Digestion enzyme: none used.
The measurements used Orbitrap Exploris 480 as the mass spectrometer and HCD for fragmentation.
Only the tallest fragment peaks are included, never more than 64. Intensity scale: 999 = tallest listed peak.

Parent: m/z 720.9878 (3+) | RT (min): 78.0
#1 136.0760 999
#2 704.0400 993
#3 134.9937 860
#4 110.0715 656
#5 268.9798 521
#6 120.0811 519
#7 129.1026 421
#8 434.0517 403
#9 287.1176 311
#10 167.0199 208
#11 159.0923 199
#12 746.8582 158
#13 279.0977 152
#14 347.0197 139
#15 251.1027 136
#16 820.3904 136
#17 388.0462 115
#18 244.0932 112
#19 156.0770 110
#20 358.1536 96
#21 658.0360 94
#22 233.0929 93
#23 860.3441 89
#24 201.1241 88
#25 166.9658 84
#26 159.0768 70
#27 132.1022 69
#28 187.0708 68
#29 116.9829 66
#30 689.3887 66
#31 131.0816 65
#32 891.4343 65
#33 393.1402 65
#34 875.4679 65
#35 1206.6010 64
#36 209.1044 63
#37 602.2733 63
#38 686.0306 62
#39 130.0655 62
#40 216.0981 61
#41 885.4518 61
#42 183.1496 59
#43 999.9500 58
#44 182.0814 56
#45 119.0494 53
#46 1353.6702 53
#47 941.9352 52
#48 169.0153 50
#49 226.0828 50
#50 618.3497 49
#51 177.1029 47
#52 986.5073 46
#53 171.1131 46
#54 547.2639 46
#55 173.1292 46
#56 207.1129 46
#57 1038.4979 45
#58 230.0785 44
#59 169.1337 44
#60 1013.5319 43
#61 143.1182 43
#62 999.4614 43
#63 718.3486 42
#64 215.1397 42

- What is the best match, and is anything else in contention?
  YDNEFGYSNRVVDLMAHM - 99%

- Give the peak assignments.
  110.0715: imm(H)
120.0811: imm(F)
136.0760: imm(Y)
251.1027: a2
279.0977: b2
287.1176: y2
358.1536: y3
393.1402: b3
602.2733: y5
718.3486: y12^2+
746.8582: y13^2+
820.3904: y14^2+
941.9352: y16^2+
999.4614: y17^2+

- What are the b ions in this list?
  b2 and b3.

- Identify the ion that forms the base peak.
  Identity of m/z 136.0760: imm(Y) - the immonium ion of tyrosine.